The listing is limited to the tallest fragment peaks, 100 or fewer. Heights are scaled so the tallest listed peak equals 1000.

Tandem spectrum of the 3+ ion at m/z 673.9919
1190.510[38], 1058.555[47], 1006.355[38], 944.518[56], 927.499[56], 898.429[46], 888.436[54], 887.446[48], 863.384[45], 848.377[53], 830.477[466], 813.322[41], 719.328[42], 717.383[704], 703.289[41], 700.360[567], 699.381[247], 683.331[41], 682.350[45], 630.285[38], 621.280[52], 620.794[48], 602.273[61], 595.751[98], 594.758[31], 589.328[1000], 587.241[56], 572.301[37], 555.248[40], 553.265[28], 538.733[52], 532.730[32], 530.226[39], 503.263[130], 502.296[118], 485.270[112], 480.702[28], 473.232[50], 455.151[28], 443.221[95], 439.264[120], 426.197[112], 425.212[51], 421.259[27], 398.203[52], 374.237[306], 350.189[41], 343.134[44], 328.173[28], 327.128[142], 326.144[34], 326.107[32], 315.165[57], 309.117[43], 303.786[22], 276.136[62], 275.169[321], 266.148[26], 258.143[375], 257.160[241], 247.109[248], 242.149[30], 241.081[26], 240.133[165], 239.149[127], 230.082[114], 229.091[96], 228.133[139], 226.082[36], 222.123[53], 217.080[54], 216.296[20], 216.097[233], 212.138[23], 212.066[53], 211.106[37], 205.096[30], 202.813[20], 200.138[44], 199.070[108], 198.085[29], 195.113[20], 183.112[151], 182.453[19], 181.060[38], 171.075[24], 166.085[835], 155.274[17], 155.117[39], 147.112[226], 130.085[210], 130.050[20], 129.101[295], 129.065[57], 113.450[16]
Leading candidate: VM[+15.9949]KQSEENNNLQSQVQK (prob. 99%)
Modifications: oxidation on M2
Intensity explained: 70%
Bond coverage: 13 of 16
Source protein: Retrotransposon-derived protein PEG10 (PEG10, Q86TG7)
Location: 20-36
Order not fixed by the main ion series: V1-M2, K3-Q4, S5-E6
Peak assignments: 129.101 [y1-H2O], 130.085 [y1-NH3], 147.112 [y1], 183.112 [b2-CH4SO], 198.085 [internal QS-H2O], 199.070 [internal SE-H2O], 200.138 [internal NL-CO], 216.097 [internal QS], 217.080 [internal SE], 228.133 [internal NL], 229.091 [internal NN], 242.149 [internal LQ], 247.109 [b2], 257.160 [y2-H2O], 258.143 [y2-NH3], 275.169 [y2], 276.136 [internal M[+15.9949]K], 315.165 [internal SQV], 343.134 [internal NNN], 350.189 [y6-H2O²⁺], 374.237 [y3], 439.264 [b4-CH4SO], 443.221 [internal NLQS], 473.232 [internal KQSE], 485.270 [y4-NH3], 502.296 [y4], 503.263 [b4], 530.226 [b9-NH3²⁺], 538.733 [b9²⁺], 572.301 [y5-NH3], 587.241 [b10-NH3²⁺], 589.328 [y5], 595.751 [b10²⁺], 699.381 [y6-H2O], 700.360 [y6-NH3], 717.383 [y6], 719.328 [b6], 830.477 [y7], 848.377 [b7], 887.446 [y15²⁺], 944.518 [y8], 1058.555 [y9], 1190.510 [b10]

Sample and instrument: Derived from Homo sapiens. The enzyme used for digestion was trypsin. Frag. method: HCD.